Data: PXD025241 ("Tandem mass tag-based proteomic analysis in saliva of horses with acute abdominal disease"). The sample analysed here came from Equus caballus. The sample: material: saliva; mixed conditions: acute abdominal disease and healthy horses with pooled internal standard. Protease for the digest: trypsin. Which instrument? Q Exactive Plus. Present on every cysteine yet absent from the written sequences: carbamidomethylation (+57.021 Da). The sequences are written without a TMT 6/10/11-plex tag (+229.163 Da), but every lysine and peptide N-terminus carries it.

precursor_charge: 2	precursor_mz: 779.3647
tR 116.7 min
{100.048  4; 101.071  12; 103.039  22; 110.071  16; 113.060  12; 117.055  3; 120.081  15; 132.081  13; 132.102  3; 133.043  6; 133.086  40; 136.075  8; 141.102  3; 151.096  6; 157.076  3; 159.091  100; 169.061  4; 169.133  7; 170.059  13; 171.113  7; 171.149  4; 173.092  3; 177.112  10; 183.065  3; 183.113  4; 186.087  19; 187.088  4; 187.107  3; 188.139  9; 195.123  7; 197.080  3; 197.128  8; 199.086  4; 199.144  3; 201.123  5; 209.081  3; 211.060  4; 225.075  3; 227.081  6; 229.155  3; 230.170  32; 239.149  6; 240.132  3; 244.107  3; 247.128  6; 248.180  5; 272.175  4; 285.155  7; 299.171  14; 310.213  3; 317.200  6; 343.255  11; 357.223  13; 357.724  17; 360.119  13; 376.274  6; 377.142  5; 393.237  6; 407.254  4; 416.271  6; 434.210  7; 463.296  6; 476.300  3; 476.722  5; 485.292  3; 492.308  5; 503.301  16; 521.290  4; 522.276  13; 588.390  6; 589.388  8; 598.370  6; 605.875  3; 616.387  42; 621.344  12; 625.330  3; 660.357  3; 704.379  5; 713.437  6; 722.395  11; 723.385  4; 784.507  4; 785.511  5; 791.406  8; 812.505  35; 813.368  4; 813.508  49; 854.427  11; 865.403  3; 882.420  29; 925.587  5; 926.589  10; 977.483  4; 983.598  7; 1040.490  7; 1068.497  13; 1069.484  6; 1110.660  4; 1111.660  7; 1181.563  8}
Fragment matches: 133.04 (imm. C(cam)), 136.08 (imm. Y), 159.09 (imm. W), 230.17 (cleaved tag), 377.14 (y3), 393.24 (b1), 522.28 (b2), 621.34 (b3), 704.38 (b4-18), 722.40 (b4), 854.43 (a5), 882.42 (b5), 1068.50 (b6), 1181.56 (b7)
Likeliest peptide: YEVTCWLWGD (prob. 70%) / something unlisted (prob. 30%)
Precursor neutral mass: 1556.715 Da